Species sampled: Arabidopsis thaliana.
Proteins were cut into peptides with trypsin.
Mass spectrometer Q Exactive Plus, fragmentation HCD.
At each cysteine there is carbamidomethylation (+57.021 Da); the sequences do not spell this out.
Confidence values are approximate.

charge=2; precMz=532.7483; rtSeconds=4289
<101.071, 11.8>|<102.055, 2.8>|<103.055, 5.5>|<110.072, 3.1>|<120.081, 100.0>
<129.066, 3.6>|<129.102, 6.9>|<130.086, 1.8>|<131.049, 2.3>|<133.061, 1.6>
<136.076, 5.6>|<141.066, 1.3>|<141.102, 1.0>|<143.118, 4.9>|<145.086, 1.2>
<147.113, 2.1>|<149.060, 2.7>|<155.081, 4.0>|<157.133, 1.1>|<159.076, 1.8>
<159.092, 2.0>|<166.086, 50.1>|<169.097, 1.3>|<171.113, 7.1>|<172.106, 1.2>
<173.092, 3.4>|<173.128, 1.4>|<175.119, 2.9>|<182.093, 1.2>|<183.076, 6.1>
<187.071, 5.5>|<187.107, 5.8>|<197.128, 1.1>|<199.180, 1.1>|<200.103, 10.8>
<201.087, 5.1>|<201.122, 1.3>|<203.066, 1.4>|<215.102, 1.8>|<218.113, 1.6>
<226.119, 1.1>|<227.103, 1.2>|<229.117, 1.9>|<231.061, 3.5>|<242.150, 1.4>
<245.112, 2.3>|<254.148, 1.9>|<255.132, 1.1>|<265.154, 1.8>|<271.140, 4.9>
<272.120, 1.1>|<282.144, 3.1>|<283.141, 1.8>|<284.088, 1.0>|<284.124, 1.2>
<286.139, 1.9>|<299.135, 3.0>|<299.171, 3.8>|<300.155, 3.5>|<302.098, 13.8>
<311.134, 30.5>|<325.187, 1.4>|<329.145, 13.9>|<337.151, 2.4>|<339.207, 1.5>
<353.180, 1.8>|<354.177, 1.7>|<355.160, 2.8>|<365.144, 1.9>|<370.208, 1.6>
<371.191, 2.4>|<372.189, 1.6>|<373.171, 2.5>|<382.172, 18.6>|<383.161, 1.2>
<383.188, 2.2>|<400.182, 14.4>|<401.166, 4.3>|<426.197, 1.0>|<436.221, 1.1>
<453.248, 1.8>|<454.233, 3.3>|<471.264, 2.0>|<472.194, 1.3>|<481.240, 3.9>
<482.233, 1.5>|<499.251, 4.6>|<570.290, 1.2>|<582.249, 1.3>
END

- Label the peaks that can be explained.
  Imm-F = 120.08, y1+ = 166.09, b3-H2O+ = 311.13, b4-H2O+ = 382.17, b4+ = 400.18, b3+ = 329.15, int ADD = 302.10, Imm-Q = 101.07, int AQ = 200.10, int AV = 171.11, b2-H2O+ = 183.08, int DV-CO = 187.11, int AD = 187.07, b2+ = 201.09, int AQA = 271.14, int AV-CO = 143.12, b5+ = 499.25, int VADD = 401.17, b5-H2O+ = 481.24, int QAV = 299.17, int DD = 231.06, a2+ = 173.09, a1+ = 102.06, int VAD = 286.14, int AD-CO = 159.08, int DV = 215.10, y2+ = 265.15, int AQAV = 370.21, a4+ = 372.19, int DD-CO = 203.07, int AVA = 242.15, b6+ = 570.29, int AQ-CO = 172.11

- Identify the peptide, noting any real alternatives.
  EAQAVADDVF (very high, 99%)

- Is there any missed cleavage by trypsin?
  Missed sites: 0.

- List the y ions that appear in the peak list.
  y1 and y2.